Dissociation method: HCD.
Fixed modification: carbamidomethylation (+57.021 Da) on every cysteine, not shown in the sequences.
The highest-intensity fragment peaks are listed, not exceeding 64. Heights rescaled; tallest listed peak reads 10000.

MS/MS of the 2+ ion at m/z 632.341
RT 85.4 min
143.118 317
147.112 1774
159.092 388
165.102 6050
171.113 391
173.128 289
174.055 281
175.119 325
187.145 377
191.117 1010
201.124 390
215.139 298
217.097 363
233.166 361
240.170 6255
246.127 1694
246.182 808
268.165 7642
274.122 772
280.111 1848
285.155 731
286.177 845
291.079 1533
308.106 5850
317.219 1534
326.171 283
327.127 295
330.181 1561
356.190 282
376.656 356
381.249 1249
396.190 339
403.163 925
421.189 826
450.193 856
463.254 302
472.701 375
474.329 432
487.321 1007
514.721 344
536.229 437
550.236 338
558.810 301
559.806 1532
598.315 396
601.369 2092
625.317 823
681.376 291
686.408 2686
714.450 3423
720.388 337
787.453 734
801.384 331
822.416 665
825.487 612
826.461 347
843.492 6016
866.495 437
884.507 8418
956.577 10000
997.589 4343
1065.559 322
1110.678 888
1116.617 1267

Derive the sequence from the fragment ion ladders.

Precursor m/z 632.341, charge 2+, neutral mass 1262.667 Da.

y series, C-terminal residue first, counted from water plus a proton (19.018):
y1 147.112: +128.094 = K
y2 246.182: +99.070 = V
y3 317.219: +71.037 = A
y5 487.321: +170.102 = a gap that fits A + V, or G + L/I (order open)
y6 601.369: +114.048 = N
y7 714.450: +113.081 = L/I
y8 843.492: +129.042 = E
y9 956.577: +113.085 = L/I
y10 1116.617: +160.040 = C(+57.02)
From the final y ion to the full peptide (MH+): 147.06 = F

b-ion series, N-terminus onward, starting at 1.007 (a proton):
b2 308.106: +307.099 = a gap that fits C(+57.02) + F (order open)
b3 421.189: +113.083 = L/I
b4 550.236: +129.047 = E

Sequence with mass gaps: FCLELN[170.102]AVK. L = Leu or Ile.

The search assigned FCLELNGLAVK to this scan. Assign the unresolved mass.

170.102 Da is GL, whose residues add up to 170.106.
Calculated mass 1262.669 Da; observed 1262.667 Da.

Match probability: 99%
Explained peaks: 147.112 -> y1 | 246.182 -> y2 | 317.219 -> y3 | 487.321 -> y5 | 601.369 -> y6 | 714.450 -> y7 | 843.492 -> y8 | 956.577 -> y9 | 1116.617 -> y10 | 558.810 -> y10^2+ | 308.106 -> b2 | 421.189 -> b3 | 550.236 -> b4 | 825.487 -> y8-H2O | 826.461 -> y8-NH3 | 280.111 -> a2 | 285.155 -> LNG internal | 356.190 -> NGLA internal | 403.163 -> CLE internal